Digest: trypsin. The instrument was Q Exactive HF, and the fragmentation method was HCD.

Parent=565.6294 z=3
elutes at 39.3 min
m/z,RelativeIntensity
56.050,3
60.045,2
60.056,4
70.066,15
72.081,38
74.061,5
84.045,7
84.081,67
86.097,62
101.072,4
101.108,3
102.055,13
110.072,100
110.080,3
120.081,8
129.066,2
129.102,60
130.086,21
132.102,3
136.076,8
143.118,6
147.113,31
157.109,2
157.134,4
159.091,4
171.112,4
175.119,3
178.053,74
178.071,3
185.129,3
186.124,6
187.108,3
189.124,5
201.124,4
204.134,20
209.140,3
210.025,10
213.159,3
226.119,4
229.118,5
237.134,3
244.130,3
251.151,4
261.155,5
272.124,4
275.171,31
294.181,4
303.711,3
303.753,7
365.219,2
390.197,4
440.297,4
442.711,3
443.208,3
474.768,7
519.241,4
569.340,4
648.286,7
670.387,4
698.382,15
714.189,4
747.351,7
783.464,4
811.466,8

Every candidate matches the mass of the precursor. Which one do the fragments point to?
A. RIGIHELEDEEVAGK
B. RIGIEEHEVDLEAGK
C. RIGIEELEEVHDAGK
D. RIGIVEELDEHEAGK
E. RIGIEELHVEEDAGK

Pick E, RIGIEELHVEEDAGK. Matched fragment ions of the b and y series: 7 for A, 7 for B, 10 for C, 5 for D and 14 for E.

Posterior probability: 0.99
Fragment matches: 147.113 [y1], 74.061 [y1^2], 204.134 [y2], 275.171 [y3], 390.197 [y4], 519.241 [y5], 648.286 [y6], 747.351 [y7], 442.711 [y8^2], 440.297 [b4], 569.340 [b5], 698.382 [b6], 811.466 [b7], 474.768 [b8^2], 129.102 [y1-H2O], 130.086 [y1-NH3], 186.124 [y2-H2O], 187.108 [y2-NH3], 670.387 [a6], 101.072 [AG-CO internal], 129.066 [AG internal], 143.118 [IG-CO internal], 171.112 [IG internal], 201.124 [VE-CO internal], 209.140 [HV-CO internal], 229.118 [VE internal], 237.134 [HV internal], 251.151 [LH internal], 72.081 [immonium V], 84.045 [immonium E-H2O], 84.081 [immonium K-NH3], 86.097 [immonium L/I], 101.108 [immonium K], 102.055 [immonium E], 110.072 [immonium H]